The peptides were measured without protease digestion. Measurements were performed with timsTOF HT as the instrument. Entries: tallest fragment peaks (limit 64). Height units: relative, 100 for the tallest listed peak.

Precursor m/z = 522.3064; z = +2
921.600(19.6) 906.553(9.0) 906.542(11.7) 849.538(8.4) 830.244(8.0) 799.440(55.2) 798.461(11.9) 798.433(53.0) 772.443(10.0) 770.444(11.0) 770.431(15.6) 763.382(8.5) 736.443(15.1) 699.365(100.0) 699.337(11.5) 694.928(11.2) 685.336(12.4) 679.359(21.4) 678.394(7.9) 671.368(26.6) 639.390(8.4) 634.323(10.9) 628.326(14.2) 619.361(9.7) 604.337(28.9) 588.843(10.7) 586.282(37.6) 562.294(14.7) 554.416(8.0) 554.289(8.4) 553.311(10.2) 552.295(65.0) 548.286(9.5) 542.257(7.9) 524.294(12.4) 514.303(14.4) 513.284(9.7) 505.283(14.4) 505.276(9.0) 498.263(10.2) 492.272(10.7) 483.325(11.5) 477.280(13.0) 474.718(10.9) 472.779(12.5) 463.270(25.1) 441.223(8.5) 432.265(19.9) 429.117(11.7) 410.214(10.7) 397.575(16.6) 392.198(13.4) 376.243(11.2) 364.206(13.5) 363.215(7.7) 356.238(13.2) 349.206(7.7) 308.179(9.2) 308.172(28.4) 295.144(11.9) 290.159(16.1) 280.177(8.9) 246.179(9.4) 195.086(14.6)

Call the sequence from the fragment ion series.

The precursor has m/z 522.3064 and charge 2+, which gives a neutral mass of 1042.598 Da.

Series: y; read from: C-terminus; start: water plus a proton (19.018):
y2 246.179: +227.161 = a gap that could be K + V
y? 639.390: +393.211 = an unresolved gap
y? 736.443: +97.053 = P
y? 849.538: +113.095 = L/I
y? 906.542: +57.004 = G
Intact peptide (MH+) less the final y ion: 137.06 = H

Start at 1.007 (a proton) and follow the b series from the N-terminus:
b2 195.086: +194.079 = a gap that could be G + H
b3 308.172: +113.086 = L/I
b5 552.295: +244.123 = a gap that could be F + P, or L/I + M
b6 699.365: +147.070 = F
b7 798.433: +99.068 = V
From the final b ion to the whole peptide (MH+ minus water): 227.16 = a gap that could be K + V

Joining the ladders at b 552.295 and y 639.390: 147.07 = F

Combined: HGLPFFV[227.161 Da]. These steps give only the mass of each gap. L is written for L/I.

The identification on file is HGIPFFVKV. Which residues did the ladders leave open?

KV weighs 227.163, for the gap of 227.161.
Whole peptide: calculated 1042.596 Da, measured 1042.598.

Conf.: 99%
Labelled peaks:
699.365,b6
552.295,b5
798.433,b7
308.172,b3
671.368,a6
290.159,b3-H2O
736.443,y6
195.086,b2
505.283,IPFF internal
392.198,PFF internal
906.542,y8
619.361,PFFVK internal
246.179,y2
280.177,a3
639.390,y5
849.538,y7